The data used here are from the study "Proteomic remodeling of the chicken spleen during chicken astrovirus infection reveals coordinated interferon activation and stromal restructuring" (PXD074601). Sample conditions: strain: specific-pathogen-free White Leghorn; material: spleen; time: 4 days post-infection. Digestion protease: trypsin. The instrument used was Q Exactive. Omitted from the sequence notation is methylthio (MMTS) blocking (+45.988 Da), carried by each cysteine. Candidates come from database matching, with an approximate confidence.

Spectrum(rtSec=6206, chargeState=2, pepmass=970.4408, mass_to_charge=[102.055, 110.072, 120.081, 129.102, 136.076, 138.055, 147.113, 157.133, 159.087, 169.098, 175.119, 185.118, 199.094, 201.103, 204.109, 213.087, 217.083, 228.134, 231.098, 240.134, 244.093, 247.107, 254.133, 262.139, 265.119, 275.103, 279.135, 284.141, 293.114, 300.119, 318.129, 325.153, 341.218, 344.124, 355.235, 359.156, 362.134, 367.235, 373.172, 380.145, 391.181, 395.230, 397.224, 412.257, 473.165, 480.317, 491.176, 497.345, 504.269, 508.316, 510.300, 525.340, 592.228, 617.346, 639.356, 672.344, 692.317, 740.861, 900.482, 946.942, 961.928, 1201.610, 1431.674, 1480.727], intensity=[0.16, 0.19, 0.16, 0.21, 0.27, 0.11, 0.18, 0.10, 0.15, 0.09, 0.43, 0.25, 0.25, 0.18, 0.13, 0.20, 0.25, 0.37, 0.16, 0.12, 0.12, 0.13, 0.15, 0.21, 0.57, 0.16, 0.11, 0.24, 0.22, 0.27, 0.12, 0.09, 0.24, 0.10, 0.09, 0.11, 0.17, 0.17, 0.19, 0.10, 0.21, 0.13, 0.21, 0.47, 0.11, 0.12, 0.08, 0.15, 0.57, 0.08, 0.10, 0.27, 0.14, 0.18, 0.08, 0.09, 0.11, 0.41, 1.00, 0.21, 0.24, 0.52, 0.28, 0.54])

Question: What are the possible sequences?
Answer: EYSETETEAPWIIEDK
Assignment confidence: 99%

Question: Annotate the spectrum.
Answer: y1 147.113; y2 262.139; y3 391.181; y4 504.269; y5 617.346; y7 900.482; y10 1201.610; b2 293.114; b3 380.145; y1-H2O 129.102; y3-H2O 373.172; b2-H2O 275.103; b3-H2O 362.134; b4-H2O 491.176; b5-H2O 592.228; a1 102.055; a2 265.119; parent-NH3^2 961.928; SET-H2O internal 300.119; SET internal 318.129; PWI internal 397.224; imm. Y 136.076